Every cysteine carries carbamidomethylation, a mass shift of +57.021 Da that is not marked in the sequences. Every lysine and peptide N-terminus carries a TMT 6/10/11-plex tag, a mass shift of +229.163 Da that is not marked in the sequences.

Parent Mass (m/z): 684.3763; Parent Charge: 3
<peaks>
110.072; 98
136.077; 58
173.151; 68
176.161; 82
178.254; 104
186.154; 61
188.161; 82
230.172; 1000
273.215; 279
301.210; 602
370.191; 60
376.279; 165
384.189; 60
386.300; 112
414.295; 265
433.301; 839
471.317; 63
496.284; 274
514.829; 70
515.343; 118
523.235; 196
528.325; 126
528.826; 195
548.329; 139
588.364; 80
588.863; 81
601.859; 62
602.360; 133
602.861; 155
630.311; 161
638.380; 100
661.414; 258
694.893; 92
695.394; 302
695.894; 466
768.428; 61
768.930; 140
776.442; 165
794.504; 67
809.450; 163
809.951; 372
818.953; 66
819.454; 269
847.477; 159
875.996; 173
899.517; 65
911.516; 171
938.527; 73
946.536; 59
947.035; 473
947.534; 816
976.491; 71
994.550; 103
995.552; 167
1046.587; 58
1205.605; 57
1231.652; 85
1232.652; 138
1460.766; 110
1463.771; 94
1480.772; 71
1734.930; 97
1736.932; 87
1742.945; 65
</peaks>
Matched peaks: 230.172 (whole tag) | 523.235 (b(7)(2+)) | 376.279 (y(1)) | 630.311 (b(4)) | 110.072 (immonium H) | 794.504 (y(5)) | 768.428 (y(11)(2+)) | 384.189 (b(5)(2+)) | 136.077 (immonium Y)
Candidates, best first:
1. NGDNHYDIVSAFIK	0.90
Modifications: only the fixed ones
Theoretical neutral mass: 2050.0889 Da
Error: +8.8 ppm
Matched intensity: 16%
Backbone bonds with an ion: 6 of 13
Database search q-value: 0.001
Protein's organism: Desulfitobacterium hafniense
Observed mass: 2050.107 Da
Residues whose order the peaks leave open: N1-D3, Y6-D7, I8-V9, S10-I13

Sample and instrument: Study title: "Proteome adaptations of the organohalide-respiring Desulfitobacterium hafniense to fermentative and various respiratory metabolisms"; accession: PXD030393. The sample was obtained from Desulfitobacterium hafniense DCB-2. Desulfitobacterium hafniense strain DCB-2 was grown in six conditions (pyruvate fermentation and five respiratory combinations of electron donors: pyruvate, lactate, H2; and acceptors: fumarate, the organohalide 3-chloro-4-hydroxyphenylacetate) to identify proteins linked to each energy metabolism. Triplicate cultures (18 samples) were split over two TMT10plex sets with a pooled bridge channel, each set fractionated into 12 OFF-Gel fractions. Conditions of this sample: strain: DCB-2; material: cells; extract: OFF-Gel peptide fraction; fraction: 05. Digestion was done with trypsin. Acquisition details: instrument Orbitrap Fusion Lumos, fragmentation HCD.